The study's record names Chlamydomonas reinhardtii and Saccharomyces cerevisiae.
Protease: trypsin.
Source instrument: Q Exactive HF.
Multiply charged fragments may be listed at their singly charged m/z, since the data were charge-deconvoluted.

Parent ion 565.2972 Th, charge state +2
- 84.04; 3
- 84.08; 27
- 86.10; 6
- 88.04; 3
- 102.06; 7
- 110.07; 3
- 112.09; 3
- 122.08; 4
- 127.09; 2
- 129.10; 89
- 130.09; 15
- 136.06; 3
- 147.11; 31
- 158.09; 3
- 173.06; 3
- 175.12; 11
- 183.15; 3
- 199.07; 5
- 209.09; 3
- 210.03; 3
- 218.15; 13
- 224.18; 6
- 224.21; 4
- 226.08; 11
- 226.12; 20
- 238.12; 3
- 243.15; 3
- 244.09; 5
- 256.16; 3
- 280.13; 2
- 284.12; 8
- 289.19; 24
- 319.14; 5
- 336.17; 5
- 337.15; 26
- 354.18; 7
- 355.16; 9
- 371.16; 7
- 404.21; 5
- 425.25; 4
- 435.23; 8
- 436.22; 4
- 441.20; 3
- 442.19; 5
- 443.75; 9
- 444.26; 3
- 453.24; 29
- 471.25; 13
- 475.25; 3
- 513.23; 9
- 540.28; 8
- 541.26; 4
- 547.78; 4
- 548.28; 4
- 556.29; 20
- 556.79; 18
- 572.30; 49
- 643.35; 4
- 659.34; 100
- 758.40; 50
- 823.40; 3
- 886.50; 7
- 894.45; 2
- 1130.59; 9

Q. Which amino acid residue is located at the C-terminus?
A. Lysine, i.e. K.

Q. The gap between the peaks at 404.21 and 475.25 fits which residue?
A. Gap 71.04: alanine (A), residue mass 71.04.

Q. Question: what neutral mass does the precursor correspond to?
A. By the relation M = (m/z − 1.00728) × 2, M is 1128.580 Da.

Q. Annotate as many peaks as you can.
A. {"84.04": "immonium E-H2O", "84.08": "immonium K-NH3", "88.04": "immonium D", "102.06": "a1", "129.10": "y1-H2O", "130.09": "y1-NH3", "147.11": "y1", "218.15": "y2", "226.08": "b2-H2O", "243.15": "int. NK", "244.09": "b2", "284.12": "int. PAD", "289.19": "y3", "354.18": "b3-H2O", "355.16": "b3-NH3", "371.16": "int. SPAD", "404.21": "y4", "435.23": "y9-NH3^2+", "443.75": "y9^2+", "453.24": "b4-H2O", "471.25": "b4", "475.25": "y5", "540.28": "b5-H2O", "541.26": "b5-NH3", "556.29": "prec-H2O^2+", "556.79": "prec-NH3^2+", "572.30": "y6", "659.34": "y7", "758.40": "y8", "823.40": "b8-H2O", "886.50": "y9"}

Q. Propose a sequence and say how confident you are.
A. ENKVSPADAAK (0.99)

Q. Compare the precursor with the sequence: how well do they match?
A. The theoretical m/z is 565.2960, which gives an error of +2.1 ppm.

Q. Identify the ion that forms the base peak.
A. The peak at m/z 659.34 comes from y7, that is, the last 7 residues (SPADAAK), charge 1+.